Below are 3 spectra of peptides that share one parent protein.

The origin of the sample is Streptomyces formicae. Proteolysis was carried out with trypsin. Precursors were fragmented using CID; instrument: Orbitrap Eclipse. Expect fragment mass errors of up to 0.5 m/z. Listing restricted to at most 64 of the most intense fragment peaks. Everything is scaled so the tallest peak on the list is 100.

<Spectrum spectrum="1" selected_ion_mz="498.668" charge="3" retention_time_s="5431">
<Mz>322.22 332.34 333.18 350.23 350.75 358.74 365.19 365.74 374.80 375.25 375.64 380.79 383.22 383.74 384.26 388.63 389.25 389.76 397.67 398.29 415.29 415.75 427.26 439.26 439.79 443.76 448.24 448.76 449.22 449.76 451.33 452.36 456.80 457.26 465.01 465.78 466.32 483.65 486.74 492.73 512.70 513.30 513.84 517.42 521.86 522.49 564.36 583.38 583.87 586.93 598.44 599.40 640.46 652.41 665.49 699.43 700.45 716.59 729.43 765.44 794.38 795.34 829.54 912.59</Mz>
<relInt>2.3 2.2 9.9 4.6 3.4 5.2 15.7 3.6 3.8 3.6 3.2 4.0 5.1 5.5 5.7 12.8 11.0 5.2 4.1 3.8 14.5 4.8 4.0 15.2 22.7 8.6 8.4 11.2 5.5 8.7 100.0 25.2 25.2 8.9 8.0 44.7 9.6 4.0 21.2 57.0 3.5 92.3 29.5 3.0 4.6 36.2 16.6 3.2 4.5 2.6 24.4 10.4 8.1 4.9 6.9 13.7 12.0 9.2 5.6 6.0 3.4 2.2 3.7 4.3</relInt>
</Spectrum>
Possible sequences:
1. [TMTpro]-LNLALTLK[TMTpro] (firm, 99%)
Peak labels: [(415.29, "b5^2"), (451.33, "y1"), (452.36, "y1 iso1"), (456.80, "b6-H2O^2"), (465.78, "b6^2"), (492.73, "parent-H2O^3"), (513.30, "b7-H2O^2"), (522.49, "b7^2"), (564.36, "y2"), (665.49, "y3"), (716.59, "b4"), (829.54, "b5")]

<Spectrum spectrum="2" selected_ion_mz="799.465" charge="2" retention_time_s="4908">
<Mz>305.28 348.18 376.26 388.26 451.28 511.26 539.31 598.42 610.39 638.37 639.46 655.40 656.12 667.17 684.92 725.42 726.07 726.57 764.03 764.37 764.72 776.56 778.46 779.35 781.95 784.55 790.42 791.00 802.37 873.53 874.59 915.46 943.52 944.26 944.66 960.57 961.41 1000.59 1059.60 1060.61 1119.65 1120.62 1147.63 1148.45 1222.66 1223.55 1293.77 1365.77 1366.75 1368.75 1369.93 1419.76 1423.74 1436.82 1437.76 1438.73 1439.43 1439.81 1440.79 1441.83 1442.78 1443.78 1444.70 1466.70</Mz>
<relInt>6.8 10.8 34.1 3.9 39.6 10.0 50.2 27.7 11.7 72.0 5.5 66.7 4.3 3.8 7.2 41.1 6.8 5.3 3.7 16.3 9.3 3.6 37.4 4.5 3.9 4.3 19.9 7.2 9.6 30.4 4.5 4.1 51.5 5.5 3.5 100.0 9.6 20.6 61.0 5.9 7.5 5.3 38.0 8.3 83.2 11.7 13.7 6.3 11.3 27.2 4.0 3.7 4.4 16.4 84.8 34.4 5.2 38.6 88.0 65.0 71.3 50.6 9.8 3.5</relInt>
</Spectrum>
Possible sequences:
1. [TMTpro]-AYVSAFGFK[TMTpro] (firm, 99%)
Peak labels: [(348.18, "a1"), (376.26, "b1"), (451.28, "y1"), (511.26, "a2"), (539.31, "b2"), (598.42, "y2"), (610.39, "a3"), (638.37, "b3"), (639.46, "b3 iso1"), (655.40, "y3"), (725.42, "b4"), (778.46, "b5-H2O"), (779.35, "b5-H2O iso1"), (784.55, "y4-H2O"), (790.42, "parent-H2O^2"), (802.37, "y4"), (873.53, "y5"), (874.59, "y5 iso1"), (915.46, "a6"), (943.52, "b6"), (960.57, "y6"), (961.41, "y6 iso1"), (1000.59, "b7"), (1059.60, "y7"), (1060.61, "y7 iso1"), (1119.65, "a8"), (1147.63, "b8"), (1148.45, "b8 iso1"), (1222.66, "y8"), (1223.55, "y8 iso1")]

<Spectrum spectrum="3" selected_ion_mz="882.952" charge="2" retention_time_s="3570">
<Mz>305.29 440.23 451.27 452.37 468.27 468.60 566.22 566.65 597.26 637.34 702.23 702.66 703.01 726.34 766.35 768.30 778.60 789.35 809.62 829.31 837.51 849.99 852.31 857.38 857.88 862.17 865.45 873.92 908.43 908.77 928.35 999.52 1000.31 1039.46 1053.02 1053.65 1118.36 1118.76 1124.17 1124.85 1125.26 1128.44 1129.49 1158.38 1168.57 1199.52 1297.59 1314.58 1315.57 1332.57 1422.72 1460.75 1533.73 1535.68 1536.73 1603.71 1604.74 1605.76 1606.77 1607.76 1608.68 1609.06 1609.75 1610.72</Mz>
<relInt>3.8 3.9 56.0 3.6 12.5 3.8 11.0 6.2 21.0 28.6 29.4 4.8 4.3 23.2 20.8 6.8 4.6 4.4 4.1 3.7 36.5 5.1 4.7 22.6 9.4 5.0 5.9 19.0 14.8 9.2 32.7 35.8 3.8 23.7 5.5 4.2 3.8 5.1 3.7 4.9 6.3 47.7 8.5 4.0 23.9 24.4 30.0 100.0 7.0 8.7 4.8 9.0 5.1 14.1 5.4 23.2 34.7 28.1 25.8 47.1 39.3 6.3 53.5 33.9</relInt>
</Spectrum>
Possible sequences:
1. [TMTpro]-YEEMAAEADK[TMTpro] (firm, 99%)
Peak labels: [(440.23, "a1"), (451.27, "y1"), (452.37, "y1 iso1"), (468.27, "b1"), (566.22, "y2"), (597.26, "b2"), (637.34, "y3"), (726.34, "b3"), (766.35, "y4"), (829.31, "a4"), (837.51, "y5"), (857.38, "b4"), (873.92, "parent-H2O^2"), (908.43, "y6"), (928.35, "b5"), (999.52, "b6"), (1039.46, "y7"), (1128.44, "b7"), (1129.49, "b7 iso1"), (1168.57, "y8"), (1199.52, "b8"), (1297.59, "y9"), (1314.58, "b9"), (1315.57, "b9 iso1")]

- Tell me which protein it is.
  Energy-dependent translational throttle protein EttA (ettA, A0A291Q8M3).

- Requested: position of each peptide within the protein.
  YEEMAAEADK (291-300), AYVSAFGFK (424-432), LNLALTLK (451-458).

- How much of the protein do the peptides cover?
  covered=27; length=554 residues; coverage=5%